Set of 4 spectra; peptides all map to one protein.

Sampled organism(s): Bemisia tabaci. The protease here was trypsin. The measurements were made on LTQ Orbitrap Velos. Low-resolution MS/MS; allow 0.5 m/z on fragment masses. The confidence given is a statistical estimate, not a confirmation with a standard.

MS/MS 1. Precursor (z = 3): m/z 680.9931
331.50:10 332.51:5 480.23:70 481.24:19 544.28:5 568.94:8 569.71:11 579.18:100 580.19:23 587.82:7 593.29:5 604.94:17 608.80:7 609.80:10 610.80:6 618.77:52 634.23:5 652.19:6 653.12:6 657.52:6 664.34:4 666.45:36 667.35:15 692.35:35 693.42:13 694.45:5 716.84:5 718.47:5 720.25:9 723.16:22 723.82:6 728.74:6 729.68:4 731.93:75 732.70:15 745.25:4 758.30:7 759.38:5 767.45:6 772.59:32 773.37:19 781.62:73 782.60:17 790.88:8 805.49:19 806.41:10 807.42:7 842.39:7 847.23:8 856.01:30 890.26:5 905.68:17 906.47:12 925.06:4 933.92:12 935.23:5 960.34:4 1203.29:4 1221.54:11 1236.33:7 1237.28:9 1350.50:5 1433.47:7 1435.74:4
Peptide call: KGTQETLDC(mmts)DVLLVC(mmts)VGR
Confidence: near certain, 99%
What each peak is: 331.50 [y3], 480.23 [y4], 481.24 [y4 13C], 544.28 [b5], 569.71 [b10 2+], 579.18 [y5], 580.19 [y5 13C], 609.80 [b11-H2O 2+], 618.77 [b11 2+], 666.45 [b12-H2O 2+], 692.35 [y6], 693.42 [y6 13C], 731.93 [b13 2+], 758.30 [b7], 772.59 [b14-H2O 2+], 781.62 [b14 2+], 805.49 [y7], 806.41 [y7 13C], 856.01 [b15 2+], 905.68 [b16 2+], 925.06 [b17-H2O 2+], 933.92 [b17 2+]

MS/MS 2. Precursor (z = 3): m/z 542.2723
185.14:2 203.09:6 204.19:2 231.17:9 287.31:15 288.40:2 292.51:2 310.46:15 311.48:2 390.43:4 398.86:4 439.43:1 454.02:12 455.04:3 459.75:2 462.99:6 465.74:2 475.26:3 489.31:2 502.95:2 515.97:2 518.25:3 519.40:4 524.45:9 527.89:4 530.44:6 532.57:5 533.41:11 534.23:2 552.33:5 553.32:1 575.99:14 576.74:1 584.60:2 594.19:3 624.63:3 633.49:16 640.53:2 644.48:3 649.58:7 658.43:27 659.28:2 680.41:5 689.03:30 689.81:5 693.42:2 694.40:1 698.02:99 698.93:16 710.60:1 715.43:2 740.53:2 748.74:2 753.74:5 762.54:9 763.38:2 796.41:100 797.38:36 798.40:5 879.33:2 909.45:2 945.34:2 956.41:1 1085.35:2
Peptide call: TEEDLKNDKIEYK
Confidence: near certain, 99%
What each peak is: 203.09 [a2], 231.17 [b2], 310.46 [y2], 475.26 [b4], 519.40 [y8 2+], 552.33 [y4], 553.32 [y4 13C], 575.99 [y9 2+], 594.19 [b10 2+], 633.49 [y10 2+], 658.43 [b11 2+], 680.41 [y5], 689.03 [y11-H2O 2+], 698.02 [y11 2+], 762.54 [y12 2+], 909.45 [y7], 945.34 [b8]

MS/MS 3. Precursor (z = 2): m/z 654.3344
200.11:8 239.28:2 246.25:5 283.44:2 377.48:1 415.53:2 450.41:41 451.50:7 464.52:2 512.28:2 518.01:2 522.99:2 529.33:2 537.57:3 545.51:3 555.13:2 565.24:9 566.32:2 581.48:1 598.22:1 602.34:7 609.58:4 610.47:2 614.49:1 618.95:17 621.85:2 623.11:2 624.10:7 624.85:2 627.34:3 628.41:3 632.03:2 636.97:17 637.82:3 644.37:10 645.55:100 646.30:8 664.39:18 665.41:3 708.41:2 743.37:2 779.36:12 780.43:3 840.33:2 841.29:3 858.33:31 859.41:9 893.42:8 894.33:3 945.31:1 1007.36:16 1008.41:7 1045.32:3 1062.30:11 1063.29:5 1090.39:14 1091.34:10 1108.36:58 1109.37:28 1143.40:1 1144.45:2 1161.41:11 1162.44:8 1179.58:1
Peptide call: AKTNNDVDGFVK
Confidence: near certain, 99%
What each peak is: 200.11 [b2], 246.25 [y2], 450.41 [y4], 451.50 [y4 13C], 565.24 [y5], 566.32 [y5 13C], 618.95 [y11 2+], 627.34 [b6-NH3], 644.37 [b6], 645.55 [precursor-H2O 2+], 664.39 [y6], 665.41 [y6 13C], 743.37 [b7], 779.36 [y7], 780.43 [y7 13C], 840.33 [b8-H2O], 841.29 [b8-NH3], 858.33 [b8], 859.41 [b8 13C], 893.42 [y8], 894.33 [y8 13C], 1007.36 [y9], 1008.41 [y9 13C], 1045.32 [b10-NH3], 1062.30 [b10], 1063.29 [b10 13C], 1090.39 [y10-H2O], 1091.34 [y10-H2O 13C], 1108.36 [y10], 1109.37 [y10 13C], 1161.41 [b11], 1162.44 [b11 13C]

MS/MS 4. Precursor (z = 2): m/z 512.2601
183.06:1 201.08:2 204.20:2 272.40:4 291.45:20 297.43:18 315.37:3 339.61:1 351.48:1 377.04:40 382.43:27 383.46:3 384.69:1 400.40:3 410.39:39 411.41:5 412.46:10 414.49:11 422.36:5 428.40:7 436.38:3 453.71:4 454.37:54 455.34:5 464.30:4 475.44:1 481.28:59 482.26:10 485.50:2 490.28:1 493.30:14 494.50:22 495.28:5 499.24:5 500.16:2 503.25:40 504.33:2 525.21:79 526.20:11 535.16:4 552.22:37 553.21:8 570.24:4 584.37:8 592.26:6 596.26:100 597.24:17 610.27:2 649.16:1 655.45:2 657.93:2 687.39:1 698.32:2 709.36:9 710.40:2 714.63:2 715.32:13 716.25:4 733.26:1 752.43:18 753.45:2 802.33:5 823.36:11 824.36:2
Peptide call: EANLAAYSGK
Confidence: near certain, 99%
What each peak is: 204.20 [y2], 412.46 [y8 2+], 454.37 [y4], 455.34 [y4 13C], 481.28 [b5-H2O], 499.24 [b5], 500.16 [b5 13C], 503.25 [precursor-H2O 2+], 525.21 [y5], 526.20 [y5 13C], 552.22 [b6-H2O], 570.24 [b6], 596.26 [y6], 597.24 [y6 13C], 709.36 [y7], 710.40 [y7 13C], 715.32 [b7-H2O], 802.33 [b8-H2O], 823.36 [y8], 824.36 [y8 13C]

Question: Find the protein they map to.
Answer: Dihydrolipoyl dehydrogenase (BEMITA_LOCUS11262, A0A7S5HGS6).

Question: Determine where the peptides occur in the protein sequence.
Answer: KGTQETLDCDVLLVCVGR (295-312), TEEDLKNDKIEYK (402-414), AKTNNDVDGFVK (426-437), EANLAAYSGK (493-502).

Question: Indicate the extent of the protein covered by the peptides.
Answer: Coverage by residue: 53 of 507 (10%).